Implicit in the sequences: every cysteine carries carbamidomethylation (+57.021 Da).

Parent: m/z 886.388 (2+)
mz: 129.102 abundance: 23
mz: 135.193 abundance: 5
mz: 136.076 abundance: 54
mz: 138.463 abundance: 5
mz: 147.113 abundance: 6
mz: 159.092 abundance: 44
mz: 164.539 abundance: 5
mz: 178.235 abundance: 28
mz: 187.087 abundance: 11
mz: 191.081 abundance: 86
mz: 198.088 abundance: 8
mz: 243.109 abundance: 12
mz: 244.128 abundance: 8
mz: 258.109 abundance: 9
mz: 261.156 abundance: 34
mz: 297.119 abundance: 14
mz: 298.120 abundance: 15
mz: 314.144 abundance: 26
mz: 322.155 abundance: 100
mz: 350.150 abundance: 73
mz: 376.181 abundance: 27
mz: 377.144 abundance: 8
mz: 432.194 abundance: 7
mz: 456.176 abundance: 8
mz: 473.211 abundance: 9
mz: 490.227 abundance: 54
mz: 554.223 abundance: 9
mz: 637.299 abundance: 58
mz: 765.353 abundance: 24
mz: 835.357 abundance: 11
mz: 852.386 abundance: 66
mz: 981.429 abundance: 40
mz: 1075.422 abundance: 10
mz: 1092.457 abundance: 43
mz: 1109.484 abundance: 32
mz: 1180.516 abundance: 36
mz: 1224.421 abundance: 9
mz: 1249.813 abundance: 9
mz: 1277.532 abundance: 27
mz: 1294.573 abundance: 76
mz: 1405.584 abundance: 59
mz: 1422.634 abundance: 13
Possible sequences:
1. YWQNAQESQFNDNK, probability 0.99
Formula: C77H106N22O27
Calculated monoisotopic mass: 1770.7598 Da
Intensity explained: 75%
Bonds covered: 12 of 13
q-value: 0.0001
Protein match: Uncharacterized protein LOC113494601 isoform X1 (LOC113494601, A0A7E5VKL8)
Neutral mass: 1770.761 Da
Ion assignments:
y1-H2O	129.102
Imm-Y	136.076
y1	147.113
Imm-W	159.092
internal QN	243.109
y2-NH3	244.128
internal QE	258.109
y2	261.156
internal QNA	314.144
a2	322.155
b2	350.150
y3	376.181
internal FND	377.144
y4	490.227
y5	637.299
y6	765.353
y7-NH3	835.357
y7	852.386
y8	981.429
y9-NH3	1092.457
y9	1109.484
y10	1180.516
y11-NH3	1277.532
y11	1294.573
y12	1422.634

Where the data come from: Organisms in this study: Spodoptera frugiperda and Trichoplusia ni. Sample conditions: strain: High Five; material: cells; extract: tryptic peptides, high pH reversed-phase prefractionated; method: MaxQuant Andromeda peak list, HCD FTMS. Protein cleavage by trypsin. Processing: isotope clusters collapsed and converted to charge 1; other peaks left as measured.